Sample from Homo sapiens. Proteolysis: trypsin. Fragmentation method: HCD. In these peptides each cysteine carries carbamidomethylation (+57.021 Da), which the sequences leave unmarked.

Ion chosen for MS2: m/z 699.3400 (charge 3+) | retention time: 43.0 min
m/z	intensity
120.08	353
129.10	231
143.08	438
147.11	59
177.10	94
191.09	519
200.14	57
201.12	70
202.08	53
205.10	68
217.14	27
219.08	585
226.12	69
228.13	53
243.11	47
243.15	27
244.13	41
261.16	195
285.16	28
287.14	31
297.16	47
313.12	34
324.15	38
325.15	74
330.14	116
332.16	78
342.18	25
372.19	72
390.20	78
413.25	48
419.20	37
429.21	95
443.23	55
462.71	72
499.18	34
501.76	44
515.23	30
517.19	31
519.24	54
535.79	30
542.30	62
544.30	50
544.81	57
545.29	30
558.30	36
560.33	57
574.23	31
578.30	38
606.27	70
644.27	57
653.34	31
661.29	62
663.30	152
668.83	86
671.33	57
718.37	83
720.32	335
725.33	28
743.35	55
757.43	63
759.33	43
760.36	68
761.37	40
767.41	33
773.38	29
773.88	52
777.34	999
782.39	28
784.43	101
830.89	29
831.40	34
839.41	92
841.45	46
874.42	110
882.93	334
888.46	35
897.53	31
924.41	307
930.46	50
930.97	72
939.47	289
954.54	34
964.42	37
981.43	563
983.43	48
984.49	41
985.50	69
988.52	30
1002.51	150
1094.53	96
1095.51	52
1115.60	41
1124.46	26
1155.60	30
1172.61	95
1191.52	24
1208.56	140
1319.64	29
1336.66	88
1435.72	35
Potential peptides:
* SMISNQVKNLGFGGGSEENK (90%)
Molecular formula: C87H142N26O32S; Theoretical neutral mass: 2095.0004 Da; Intensity explained: 78%; Protein match: Complexin-4 (CPLX4, Q7Z7G2); Residues: 7-26; Observed mass: 2094.998 Da; Order not shown by the fragments: S1-M2
Fragment annotation: immonium F at 120.08, y(1)-H2O at 129.10, y(1) at 147.11, GF-CO internal at 177.10, a(2) at 191.09, QV-CO internal at 200.14, IS internal at 201.12, SN internal at 202.08, GF internal at 205.10, b(2) at 219.08, QV internal at 228.13, NQ internal at 243.11, y(2)-H2O at 243.15, y(2)-NH3 at 244.13, y(2) at 261.16, NLG internal at 285.16, SNQ internal at 330.14, b(3) at 332.16, NQV internal at 342.18, y(3)-H2O at 372.19, y(3) at 390.20, KNLG internal at 413.25, b(4) at 419.20, SNQV internal at 429.21, ISNQ internal at 443.23, y(9)^2+ at 462.71, b(9)^2+ at 501.76, b(5)-H2O at 515.23, y(4) at 519.24, b(10)^2+ at 558.30, b(11)-NH3^2+ at 578.30, y(5) at 606.27, b(6)-NH3 at 644.27, b(6) at 661.29, y(6) at 663.30, y(13)^2+ at 668.83, y(14)^2+ at 718.37, y(7) at 720.32, y(8)-H2O at 759.33, y(15)-H2O^2+ at 773.38, y(15)-NH3^2+ at 773.88, y(8) at 777.34, y(15)^2+ at 782.39, y(16)^2+ at 839.41, y(17)-NH3^2+ at 874.42, y(17)^2+ at 882.93, b(8) at 888.46, y(9) at 924.41, y(18)-H2O^2+ at 930.46, y(18)-H2O^2+ isotope at 930.97, y(18)^2+ at 939.47, y(10) at 981.43, b(9)-H2O at 984.49, b(9) at 1002.51, b(10) at 1115.60, b(11) at 1172.61, y(12) at 1208.56, y(13) at 1336.66, y(14) at 1435.72